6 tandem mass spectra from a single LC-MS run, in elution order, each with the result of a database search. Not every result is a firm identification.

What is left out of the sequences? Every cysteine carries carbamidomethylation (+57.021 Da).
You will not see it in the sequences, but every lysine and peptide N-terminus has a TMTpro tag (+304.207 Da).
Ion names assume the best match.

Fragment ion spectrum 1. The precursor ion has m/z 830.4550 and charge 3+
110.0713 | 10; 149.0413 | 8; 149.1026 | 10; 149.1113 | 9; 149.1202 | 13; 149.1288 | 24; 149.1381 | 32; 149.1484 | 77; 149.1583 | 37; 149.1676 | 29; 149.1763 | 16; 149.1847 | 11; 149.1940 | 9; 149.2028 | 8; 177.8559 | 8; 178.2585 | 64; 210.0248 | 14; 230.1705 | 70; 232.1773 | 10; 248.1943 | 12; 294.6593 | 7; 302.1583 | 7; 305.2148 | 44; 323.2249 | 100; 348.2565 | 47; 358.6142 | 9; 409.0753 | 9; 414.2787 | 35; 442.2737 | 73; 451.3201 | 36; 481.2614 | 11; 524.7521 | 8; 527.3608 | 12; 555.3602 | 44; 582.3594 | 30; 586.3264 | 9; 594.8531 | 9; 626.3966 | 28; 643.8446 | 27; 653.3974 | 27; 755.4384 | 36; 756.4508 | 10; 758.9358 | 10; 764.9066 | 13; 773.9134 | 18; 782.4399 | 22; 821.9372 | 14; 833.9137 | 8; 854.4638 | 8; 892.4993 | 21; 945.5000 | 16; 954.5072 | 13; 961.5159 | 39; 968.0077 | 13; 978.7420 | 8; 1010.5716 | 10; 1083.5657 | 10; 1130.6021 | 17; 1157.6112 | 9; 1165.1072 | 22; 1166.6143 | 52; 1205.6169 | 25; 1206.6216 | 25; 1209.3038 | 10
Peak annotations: none made
Potential peptides: unassigned

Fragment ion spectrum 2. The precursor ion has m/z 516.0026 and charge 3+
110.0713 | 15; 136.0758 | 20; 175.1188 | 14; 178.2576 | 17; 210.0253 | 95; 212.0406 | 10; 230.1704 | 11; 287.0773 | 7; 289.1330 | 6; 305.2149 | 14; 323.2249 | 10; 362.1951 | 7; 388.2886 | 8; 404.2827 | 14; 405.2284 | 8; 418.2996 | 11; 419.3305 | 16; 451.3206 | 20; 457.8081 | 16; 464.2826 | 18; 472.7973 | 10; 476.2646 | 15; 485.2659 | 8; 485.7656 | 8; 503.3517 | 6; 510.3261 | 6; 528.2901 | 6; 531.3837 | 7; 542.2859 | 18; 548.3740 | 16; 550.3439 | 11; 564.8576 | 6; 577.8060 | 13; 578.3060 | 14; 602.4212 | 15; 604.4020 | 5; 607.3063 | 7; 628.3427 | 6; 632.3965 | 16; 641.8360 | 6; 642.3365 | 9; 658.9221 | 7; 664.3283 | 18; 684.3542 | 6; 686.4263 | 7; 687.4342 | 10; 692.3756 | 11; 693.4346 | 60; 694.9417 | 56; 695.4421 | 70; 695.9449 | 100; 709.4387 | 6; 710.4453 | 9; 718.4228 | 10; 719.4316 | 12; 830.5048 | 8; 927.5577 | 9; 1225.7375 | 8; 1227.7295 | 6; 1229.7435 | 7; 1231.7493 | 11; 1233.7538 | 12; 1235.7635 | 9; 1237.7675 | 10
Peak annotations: y1+ +K = 451.3206, y2+ +P = 548.3740, y5++ +PIR = 457.8081, b1+ +V = 404.2827, b2+ +V = 503.3517, b3+ +E = 632.3965, a3+ = 604.4020, prec-NH3+++ = 510.3261, whole tag = 305.2149
Potential peptides:
1. VVEPIRPK	weak

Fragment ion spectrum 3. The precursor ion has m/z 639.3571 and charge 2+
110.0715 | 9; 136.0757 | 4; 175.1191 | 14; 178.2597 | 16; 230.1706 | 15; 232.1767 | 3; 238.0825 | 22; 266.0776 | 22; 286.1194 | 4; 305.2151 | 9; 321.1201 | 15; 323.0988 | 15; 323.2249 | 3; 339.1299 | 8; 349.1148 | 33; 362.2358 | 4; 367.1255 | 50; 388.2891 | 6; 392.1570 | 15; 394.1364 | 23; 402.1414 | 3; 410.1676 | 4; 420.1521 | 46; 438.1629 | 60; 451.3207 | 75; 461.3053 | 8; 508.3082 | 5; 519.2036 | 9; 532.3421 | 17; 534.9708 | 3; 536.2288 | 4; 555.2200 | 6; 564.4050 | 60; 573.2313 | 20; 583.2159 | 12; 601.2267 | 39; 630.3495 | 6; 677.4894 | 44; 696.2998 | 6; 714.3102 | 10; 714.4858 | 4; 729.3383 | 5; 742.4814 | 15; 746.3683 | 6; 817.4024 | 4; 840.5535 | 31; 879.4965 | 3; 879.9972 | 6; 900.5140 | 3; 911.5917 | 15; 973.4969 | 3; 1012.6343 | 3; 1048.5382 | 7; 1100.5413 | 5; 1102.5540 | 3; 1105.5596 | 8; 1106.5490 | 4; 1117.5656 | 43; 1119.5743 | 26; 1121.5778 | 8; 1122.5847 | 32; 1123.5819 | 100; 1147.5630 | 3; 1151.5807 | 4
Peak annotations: y1+ +R = 175.1191, y7+ = 746.3683, y8+ +A = 817.4024, b1+ +G = 362.2358, b2+ +V = 461.3053, b3+ +A = 532.3421, prec-H2O++ = 630.3495, whole tag = 305.2151
Potential peptides:
1. GVAGPM(+15.99)GRGR	weak

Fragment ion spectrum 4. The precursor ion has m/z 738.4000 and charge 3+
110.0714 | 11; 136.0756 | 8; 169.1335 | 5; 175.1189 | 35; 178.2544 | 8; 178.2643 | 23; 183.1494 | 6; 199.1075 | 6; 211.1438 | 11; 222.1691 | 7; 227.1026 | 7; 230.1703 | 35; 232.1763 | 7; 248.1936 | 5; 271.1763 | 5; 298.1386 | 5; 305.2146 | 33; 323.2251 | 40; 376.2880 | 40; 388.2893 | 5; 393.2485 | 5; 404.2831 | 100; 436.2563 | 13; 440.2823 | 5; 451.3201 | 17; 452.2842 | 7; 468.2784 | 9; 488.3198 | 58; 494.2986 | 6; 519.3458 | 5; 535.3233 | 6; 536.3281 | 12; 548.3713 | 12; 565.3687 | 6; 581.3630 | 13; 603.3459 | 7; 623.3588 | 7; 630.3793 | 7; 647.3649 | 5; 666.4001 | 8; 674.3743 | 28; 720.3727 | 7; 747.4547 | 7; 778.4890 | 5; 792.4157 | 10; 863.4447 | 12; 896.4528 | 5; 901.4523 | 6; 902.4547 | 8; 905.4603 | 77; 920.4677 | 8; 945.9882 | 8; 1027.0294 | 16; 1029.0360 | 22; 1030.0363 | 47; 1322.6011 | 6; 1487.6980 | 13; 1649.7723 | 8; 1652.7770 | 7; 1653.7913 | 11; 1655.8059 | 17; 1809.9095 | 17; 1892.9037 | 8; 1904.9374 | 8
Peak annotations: none made
Potential peptides: no peptide assigned

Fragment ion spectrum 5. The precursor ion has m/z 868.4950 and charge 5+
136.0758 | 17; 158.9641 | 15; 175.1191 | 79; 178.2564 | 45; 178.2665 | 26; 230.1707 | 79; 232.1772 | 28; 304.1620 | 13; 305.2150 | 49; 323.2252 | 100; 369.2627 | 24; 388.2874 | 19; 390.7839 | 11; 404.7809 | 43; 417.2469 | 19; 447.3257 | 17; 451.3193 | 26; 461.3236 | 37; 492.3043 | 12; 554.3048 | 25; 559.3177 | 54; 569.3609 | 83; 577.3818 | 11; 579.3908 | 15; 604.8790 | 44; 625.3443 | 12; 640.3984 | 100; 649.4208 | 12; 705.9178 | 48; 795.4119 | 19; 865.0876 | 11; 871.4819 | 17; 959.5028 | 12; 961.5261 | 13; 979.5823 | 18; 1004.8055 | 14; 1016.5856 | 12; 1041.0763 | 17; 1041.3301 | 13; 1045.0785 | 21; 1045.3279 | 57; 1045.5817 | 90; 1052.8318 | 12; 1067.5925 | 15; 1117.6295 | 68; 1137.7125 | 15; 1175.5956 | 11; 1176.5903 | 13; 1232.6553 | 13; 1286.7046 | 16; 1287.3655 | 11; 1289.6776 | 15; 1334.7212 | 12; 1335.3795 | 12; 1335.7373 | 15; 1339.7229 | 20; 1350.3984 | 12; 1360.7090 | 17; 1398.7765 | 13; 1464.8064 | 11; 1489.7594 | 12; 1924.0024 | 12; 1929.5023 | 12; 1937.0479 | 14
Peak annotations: none made
Potential peptides: unknown

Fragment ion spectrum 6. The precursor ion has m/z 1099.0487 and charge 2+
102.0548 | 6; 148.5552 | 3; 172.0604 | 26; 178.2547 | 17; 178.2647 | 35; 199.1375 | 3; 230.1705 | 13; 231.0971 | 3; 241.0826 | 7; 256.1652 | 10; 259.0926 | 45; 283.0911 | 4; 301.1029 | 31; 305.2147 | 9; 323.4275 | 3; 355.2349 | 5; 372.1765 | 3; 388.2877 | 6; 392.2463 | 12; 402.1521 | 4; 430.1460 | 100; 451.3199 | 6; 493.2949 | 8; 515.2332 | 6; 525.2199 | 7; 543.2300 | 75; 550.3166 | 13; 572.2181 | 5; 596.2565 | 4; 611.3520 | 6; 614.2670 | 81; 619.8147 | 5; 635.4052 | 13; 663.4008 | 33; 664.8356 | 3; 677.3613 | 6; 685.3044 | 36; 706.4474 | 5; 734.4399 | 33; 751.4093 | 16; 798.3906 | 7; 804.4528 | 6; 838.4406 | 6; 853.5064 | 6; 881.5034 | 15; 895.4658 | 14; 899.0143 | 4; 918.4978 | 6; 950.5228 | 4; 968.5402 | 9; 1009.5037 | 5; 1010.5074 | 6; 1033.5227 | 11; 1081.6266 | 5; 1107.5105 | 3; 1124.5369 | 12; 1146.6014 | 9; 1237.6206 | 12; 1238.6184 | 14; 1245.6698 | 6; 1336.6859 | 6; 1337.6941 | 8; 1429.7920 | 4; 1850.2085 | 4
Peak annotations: none made
Potential peptides: no confident match

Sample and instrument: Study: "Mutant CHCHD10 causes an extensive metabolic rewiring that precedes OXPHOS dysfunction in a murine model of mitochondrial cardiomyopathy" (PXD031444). The sample material stems from Mus musculus. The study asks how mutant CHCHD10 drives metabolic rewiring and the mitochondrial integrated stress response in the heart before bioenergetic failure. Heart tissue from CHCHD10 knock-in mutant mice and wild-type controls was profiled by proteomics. Sample conditions: material: heart. The sample was digested using trypsin. Fragment spectra were generated by HCD and measured on Orbitrap Fusion Lumos.